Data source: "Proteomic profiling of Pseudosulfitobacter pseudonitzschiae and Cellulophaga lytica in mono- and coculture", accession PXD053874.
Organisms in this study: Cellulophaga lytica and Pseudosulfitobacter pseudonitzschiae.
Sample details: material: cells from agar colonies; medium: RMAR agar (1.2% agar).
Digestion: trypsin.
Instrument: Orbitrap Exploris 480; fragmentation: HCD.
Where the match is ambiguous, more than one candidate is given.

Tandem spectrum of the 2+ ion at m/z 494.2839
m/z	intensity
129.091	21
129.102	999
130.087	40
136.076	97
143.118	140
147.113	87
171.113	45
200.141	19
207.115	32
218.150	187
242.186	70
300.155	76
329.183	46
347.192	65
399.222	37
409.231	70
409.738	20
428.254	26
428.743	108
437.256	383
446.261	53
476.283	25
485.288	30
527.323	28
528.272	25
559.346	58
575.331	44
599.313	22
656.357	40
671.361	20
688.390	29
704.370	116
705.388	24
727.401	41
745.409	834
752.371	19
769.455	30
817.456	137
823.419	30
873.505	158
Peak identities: 147.113 is y(1)+ +K, 575.331 is y(4)+ +YHK, 704.370 is y(5)+ +E, 817.456 is y(6)+ +L, 409.231 is y(6)++, 171.113 is b(2)+ +GI, 129.102 is y(1)-H2O+, 130.087 is y(1)-NH3+, 143.118 is a(2)+, 136.076 is immonium Y
Possible sequences:
* GILEYHKK [99%]
Mods: none; Formula: C46H74N12O12; Theoretical neutral mass: 986.5549 Da; Precursor mass error: -1.7 ppm; Share of listed intensity explained: 41%; Bonds covered: 4 of 7; Neutral mass: 986.553 Da; Order taken from the database: G1-I2, Y5-K7
Looks chimeric with: IKGELVEAK/2 at m/z 493.80, with 218.150 is y(2)+, 242.186 is b(2)+, 347.192 is y(3)+, 446.261 is y(4)+, 559.346 is y(5)+, 688.390 is y(6)+, 745.409 is y(7)+, 873.505 is y(8)+